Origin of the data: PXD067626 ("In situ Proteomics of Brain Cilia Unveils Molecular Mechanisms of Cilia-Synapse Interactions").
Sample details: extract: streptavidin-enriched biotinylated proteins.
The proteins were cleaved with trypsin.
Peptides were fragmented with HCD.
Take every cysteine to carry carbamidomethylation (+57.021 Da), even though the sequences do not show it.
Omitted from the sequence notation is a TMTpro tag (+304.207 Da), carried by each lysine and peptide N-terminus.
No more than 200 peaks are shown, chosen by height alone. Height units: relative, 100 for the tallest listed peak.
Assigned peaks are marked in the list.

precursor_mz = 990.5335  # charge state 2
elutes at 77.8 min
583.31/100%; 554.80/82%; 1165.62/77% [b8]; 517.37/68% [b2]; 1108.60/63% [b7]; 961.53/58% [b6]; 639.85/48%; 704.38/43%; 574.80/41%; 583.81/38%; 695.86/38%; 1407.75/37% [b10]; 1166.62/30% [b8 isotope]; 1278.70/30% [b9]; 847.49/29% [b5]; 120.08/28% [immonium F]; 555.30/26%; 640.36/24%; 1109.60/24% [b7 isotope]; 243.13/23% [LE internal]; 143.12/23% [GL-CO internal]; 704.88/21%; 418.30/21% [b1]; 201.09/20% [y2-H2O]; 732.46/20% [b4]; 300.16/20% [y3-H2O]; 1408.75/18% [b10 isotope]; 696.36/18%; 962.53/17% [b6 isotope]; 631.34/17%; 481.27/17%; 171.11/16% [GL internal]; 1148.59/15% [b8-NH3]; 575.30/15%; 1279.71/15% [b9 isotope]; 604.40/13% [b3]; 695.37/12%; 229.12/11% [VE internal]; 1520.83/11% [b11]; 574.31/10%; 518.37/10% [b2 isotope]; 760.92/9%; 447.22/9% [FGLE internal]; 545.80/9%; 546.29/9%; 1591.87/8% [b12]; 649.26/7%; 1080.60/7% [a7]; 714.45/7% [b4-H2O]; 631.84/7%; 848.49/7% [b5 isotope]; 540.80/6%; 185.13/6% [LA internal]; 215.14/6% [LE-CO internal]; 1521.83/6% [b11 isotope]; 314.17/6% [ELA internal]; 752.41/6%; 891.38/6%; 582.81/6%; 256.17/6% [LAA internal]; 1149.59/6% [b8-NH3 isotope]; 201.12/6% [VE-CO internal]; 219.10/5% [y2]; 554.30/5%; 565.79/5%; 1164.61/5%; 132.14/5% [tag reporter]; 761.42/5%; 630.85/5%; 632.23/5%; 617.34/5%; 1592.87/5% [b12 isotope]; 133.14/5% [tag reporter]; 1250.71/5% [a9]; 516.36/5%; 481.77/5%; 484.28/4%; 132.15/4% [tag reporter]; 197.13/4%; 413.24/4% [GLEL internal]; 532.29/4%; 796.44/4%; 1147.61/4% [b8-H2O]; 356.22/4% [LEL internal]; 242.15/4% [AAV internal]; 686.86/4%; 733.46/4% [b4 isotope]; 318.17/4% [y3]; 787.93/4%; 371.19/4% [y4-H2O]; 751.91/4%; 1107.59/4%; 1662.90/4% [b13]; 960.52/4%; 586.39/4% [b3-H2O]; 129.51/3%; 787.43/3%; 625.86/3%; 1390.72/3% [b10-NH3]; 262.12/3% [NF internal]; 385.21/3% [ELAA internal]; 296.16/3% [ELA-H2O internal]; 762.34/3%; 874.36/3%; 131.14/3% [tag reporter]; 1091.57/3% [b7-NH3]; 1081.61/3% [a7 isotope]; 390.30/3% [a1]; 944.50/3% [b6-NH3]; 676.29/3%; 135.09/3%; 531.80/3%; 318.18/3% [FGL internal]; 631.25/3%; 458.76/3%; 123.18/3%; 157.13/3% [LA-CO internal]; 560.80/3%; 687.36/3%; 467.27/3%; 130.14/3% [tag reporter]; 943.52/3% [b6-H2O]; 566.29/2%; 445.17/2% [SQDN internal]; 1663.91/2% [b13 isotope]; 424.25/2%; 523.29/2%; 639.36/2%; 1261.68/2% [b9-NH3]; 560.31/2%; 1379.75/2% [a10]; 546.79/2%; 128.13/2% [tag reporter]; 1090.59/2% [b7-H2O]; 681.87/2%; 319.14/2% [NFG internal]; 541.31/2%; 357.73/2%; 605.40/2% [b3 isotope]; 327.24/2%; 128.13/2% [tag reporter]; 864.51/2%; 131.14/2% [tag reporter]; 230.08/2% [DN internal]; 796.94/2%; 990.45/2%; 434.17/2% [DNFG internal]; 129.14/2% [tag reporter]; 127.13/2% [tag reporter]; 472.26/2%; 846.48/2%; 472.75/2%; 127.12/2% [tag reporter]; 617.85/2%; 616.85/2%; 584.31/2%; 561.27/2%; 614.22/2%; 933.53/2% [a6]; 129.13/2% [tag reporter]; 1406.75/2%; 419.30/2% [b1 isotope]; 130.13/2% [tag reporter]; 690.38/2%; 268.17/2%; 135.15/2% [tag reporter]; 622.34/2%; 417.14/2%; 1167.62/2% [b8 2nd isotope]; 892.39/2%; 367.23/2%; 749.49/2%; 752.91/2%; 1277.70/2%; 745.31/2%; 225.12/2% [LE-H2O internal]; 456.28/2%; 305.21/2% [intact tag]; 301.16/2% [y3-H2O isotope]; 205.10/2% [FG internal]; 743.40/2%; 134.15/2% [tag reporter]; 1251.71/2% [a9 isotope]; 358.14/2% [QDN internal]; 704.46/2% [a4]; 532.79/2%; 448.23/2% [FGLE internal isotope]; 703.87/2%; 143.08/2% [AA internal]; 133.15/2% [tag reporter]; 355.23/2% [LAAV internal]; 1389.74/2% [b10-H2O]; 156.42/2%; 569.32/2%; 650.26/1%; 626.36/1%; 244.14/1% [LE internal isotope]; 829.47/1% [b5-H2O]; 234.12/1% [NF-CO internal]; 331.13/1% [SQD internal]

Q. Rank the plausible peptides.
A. LVSQDNFGLELAAVEA
Certainty: 0.99

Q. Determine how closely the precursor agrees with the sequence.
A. Theory gives m/z 990.5341; the error is then -0.6 ppm.

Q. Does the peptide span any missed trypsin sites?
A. None were missed.

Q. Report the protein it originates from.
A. Spectrin beta chain (Sptbn2, Q68FG2), residues 447 to 462.

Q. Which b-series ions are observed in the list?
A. b1, b2, b3, b4, b5, b6, b7, b8, b9, b10, b11, b12 and b13.